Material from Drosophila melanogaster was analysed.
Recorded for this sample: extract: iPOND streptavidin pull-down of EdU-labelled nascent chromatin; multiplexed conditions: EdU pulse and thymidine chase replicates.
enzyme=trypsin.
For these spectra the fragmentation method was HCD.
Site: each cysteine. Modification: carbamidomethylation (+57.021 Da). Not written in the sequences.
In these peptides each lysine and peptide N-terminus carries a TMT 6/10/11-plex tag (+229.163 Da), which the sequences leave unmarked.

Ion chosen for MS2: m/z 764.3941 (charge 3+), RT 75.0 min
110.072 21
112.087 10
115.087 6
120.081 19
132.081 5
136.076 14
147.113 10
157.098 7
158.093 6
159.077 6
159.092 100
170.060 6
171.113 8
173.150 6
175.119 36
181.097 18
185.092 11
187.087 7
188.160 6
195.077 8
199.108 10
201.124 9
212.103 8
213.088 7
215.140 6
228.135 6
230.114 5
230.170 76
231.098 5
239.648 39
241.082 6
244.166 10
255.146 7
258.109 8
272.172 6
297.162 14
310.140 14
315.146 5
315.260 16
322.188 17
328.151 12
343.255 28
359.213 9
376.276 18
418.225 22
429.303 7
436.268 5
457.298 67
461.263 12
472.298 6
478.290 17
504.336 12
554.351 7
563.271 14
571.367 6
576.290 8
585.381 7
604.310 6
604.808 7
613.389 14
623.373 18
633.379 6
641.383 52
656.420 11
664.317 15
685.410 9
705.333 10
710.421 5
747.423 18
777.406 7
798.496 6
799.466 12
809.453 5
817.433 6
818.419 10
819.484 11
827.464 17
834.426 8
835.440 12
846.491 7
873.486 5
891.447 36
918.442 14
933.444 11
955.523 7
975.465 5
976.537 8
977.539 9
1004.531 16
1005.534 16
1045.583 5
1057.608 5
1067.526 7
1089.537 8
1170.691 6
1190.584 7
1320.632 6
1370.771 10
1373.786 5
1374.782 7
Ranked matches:
1. LNPSWQETGVDIEDRFR, probability 0.99
Mods: only the fixed ones
Elemental formula: C98[13C]4H156N27[15N]O32
Intensity explained: 58%
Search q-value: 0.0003
Precursor neutral mass: 2290.160 Da
Assigned peaks:
112.087,imm(R-17)
120.081,imm(F)
157.098,int. GV
158.093,y1-17
159.077,int. TG
159.092,imm(W)
175.119,y1
185.092,int. PS
212.103,int. NP
213.088,int. ET-18
230.114,int. QE-28
230.170,intact tag
231.098,int. ET
239.648,y3(2+)
258.109,int. QE
297.162,y4(2+)
315.146,int. WQ
315.260,a1
322.188,y2
343.255,b1
418.225,y6(2+)
429.303,a2
457.298,b2
461.263,y3-17
478.290,y3
554.351,b3
576.290,y4-17
604.310,y10(2+)
604.808,y10(2+) isotope
613.389,a4
623.373,b4-18
641.383,b4
705.333,y5-17
799.466,a5
809.453,b5-18
817.433,y6-18
818.419,y6-17
827.464,b5
835.440,y6
933.444,y7-17
955.523,b6
1089.537,y9-17
1190.584,y10-17